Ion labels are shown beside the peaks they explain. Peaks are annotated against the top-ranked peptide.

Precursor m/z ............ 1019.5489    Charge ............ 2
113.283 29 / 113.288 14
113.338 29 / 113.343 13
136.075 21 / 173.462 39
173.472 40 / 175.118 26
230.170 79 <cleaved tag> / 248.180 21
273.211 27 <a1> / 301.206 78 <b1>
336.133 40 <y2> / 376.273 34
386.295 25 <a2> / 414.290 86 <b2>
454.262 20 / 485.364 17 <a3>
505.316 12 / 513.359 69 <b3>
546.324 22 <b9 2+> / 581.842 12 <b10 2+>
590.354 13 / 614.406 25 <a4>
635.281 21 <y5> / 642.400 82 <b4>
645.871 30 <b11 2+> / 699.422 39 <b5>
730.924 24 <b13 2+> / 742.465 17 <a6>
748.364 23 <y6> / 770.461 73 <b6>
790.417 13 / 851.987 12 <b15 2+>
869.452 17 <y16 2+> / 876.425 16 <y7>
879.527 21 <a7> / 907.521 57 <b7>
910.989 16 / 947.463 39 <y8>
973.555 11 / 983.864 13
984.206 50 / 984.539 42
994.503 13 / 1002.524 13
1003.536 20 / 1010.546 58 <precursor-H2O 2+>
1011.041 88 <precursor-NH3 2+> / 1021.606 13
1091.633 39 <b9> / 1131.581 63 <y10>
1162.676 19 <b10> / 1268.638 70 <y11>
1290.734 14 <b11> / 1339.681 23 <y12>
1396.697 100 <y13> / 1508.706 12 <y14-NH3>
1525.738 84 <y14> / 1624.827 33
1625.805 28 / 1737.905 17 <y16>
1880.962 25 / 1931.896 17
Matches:
1. (tmt)-ALVEGAHLAAQLGLEC(cam)R(cit), very low
Observed mass: 2037.083 Da

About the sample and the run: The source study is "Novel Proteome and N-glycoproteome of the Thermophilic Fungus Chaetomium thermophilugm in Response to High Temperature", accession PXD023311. The sample was taken from Thermochaetoides thermophila. Sample conditions: strain: CGMCC 3.17990; material: mycelium; medium: CCM medium; time: 3 days growth; temperature: 30, 50 and 55 °C mixed in one TMT set; fraction: 2. Digested with trypsin. MS instrument: Q Exactive Plus | fragmentation: HCD.